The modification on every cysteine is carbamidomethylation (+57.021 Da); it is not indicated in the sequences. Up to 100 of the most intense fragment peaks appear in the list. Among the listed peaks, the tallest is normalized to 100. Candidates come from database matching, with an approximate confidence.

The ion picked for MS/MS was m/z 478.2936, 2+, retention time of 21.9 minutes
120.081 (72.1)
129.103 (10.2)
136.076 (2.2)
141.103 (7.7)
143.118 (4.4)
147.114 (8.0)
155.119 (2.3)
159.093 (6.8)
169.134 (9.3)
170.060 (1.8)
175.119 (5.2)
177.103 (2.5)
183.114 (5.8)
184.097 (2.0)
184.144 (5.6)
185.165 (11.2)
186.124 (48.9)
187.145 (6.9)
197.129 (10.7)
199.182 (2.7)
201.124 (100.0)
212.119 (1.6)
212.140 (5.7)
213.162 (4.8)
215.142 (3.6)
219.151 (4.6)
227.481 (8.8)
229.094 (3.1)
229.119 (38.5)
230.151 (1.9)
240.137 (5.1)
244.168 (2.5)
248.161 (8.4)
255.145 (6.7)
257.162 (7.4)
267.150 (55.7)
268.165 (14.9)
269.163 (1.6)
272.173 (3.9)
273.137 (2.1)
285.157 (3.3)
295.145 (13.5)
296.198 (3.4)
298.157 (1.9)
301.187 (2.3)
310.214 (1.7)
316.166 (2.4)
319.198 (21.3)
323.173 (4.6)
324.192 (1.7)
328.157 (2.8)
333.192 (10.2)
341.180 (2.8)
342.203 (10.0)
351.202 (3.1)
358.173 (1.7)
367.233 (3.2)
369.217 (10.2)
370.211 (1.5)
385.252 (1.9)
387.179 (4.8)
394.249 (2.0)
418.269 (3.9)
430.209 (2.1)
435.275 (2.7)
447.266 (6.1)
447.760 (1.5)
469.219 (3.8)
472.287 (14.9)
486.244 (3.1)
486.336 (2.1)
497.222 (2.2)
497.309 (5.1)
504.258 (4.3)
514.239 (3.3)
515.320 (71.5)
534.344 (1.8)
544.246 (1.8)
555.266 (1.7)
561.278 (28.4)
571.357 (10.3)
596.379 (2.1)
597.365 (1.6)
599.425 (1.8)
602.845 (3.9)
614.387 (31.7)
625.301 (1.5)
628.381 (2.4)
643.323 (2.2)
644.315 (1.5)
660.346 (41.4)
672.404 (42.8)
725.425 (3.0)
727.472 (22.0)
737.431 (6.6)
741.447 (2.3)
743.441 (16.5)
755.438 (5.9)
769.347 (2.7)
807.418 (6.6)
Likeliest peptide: DLIVPVATK (99%)
Modified residues: none
Elemental formula: C44H78N10O13
Calculated mass: 954.5750 Da
Error: -2.4 ppm
Bond coverage: 7 of 8
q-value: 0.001
Residues whose order the peaks leave open: D1-L2
Peak annotations:
129.10,y1-H2O
147.11,y1
201.12,a2
229.12,b2
230.15,y2-H2O
248.16,y2
268.17,int. PVA
296.20,int. VPV
301.19,y3-H2O
310.21,int. IVP
319.20,y3
324.19,b3-H2O
342.20,b3
367.23,int. VPVA
369.22,int. PVAT
418.27,y4
497.31,y5-H2O
515.32,y5
596.38,y6-H2O
597.37,y6-NH3
614.39,y6
727.47,y7

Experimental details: Proteins were digested with trypsin. Precursors were fragmented using HCD; instrument: Q Exactive HF.